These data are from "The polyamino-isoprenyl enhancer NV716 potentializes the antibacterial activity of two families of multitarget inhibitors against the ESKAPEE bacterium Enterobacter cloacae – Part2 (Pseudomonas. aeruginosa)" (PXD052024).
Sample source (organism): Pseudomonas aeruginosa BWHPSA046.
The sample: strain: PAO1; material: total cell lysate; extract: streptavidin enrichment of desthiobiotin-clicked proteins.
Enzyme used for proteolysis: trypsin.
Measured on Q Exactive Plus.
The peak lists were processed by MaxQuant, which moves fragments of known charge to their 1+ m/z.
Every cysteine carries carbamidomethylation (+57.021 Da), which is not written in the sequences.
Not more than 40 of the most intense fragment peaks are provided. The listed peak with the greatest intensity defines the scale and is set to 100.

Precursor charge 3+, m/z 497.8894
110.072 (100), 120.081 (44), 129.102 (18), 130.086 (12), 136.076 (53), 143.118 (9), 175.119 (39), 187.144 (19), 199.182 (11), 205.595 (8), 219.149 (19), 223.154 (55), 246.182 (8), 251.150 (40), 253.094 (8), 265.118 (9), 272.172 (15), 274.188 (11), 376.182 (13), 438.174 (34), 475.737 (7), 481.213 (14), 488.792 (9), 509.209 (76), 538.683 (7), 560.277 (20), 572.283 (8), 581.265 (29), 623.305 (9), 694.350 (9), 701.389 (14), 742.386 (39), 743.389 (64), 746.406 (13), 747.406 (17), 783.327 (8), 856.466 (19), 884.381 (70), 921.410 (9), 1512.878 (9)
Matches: {"HDGQAVTCDDFVK": "99%"}
PTMs: only the fixed ones
Calculated monoisotopic mass: 1490.6460 Da
Intensity explained: 41%
Bond coverage: 7 of 12
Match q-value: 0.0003
Stretches of unproven order: H1-D2, G3-Q4, D9-F11, V12-K13
Assignments: {"imm. H": 110.072, "b5": 509.209, "y7": 884.381, "imm. F": 120.081, "b4": 438.174, "y1-H2O": 129.102, "a5": 481.213, "y1-NH3": 130.086, "y5": 623.305, "b2": 253.094, "y6": 783.327, "y2": 246.182}